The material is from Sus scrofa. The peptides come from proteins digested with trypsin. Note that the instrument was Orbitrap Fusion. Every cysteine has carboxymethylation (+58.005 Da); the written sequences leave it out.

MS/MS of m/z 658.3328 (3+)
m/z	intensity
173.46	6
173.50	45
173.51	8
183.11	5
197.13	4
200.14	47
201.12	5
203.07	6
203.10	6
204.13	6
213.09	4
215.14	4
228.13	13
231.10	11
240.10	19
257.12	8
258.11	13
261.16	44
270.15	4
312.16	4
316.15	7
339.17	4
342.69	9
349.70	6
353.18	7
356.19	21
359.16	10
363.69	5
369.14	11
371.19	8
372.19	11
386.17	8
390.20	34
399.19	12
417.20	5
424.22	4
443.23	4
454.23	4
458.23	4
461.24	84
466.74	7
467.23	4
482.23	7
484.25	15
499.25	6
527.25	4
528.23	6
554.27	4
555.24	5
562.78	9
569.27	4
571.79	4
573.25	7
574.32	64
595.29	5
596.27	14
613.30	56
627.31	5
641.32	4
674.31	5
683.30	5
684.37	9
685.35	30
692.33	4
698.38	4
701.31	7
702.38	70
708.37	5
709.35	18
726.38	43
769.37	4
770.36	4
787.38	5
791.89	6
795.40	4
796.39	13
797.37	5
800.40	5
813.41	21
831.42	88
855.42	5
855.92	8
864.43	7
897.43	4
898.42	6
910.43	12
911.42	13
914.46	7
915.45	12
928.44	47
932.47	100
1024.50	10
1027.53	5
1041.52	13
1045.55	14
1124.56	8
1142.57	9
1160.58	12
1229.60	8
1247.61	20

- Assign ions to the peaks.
  204.13 = y(2); 261.16 = y(3); 390.20 = y(4); 461.24 = y(5); 574.32 = y(6); 702.38 = y(7); 831.42 = y(8); 932.47 = y(9); 466.74 = y(9)++; 1045.55 = y(10); 1160.58 = y(11); 1247.61 = y(12); 228.13 = b(2); 356.19 = b(3); 484.25 = b(4); 613.30 = b(5); 726.38 = b(6); 813.41 = b(7); 928.44 = b(8); 1041.52 = b(9); 1142.57 = b(10); 372.19 = y(4)-H2O; 443.23 = y(5)-H2O; 684.37 = y(7)-H2O; 685.35 = y(7)-NH3; 342.69 = y(7)-H2O++; 914.46 = y(9)-H2O; 915.45 = y(9)-NH3; 458.23 = y(9)-NH3++; 571.79 = y(11)-H2O++; 1229.60 = y(12)-H2O; 800.40 = y(15)-H2O++; 864.43 = y(16)-H2O++; 339.17 = b(3)-NH3; 596.27 = b(5)-NH3; 708.37 = b(6)-H2O; 709.35 = b(6)-NH3; 795.40 = b(7)-H2O; 796.39 = b(7)-NH3; 910.43 = b(8)-H2O; 911.42 = b(8)-NH3; 1024.50 = b(9)-NH3; 1124.56 = b(10)-H2O; 200.14 = a(2); 698.38 = a(6); 183.11 = IS-H2O internal; 197.13 = LT-H2O internal; 201.12 = IS internal; 203.07 = SD internal; 203.10 = TE-CO internal; 213.09 = TE-H2O internal; 215.14 = LT internal; 231.10 = TE internal; 240.10 = QE-H2O internal; 257.12 = QQ internal; 258.11 = QE internal; 316.15 = ISD internal; 353.18 = QEI-H2O internal; 359.16 = TEQ internal; 371.19 = QEI internal; 386.17 = QQE internal; 417.20 = SDLT internal; 499.25 = LQQE internal

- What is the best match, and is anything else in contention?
  NLQQEISDLTEQIAEGGK
Confidence in the match: almost certain
Next best: none found

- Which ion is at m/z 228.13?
  m/z: 228.13 | Ion: b(2) | Description: the first 2 residues (NL), charge 1+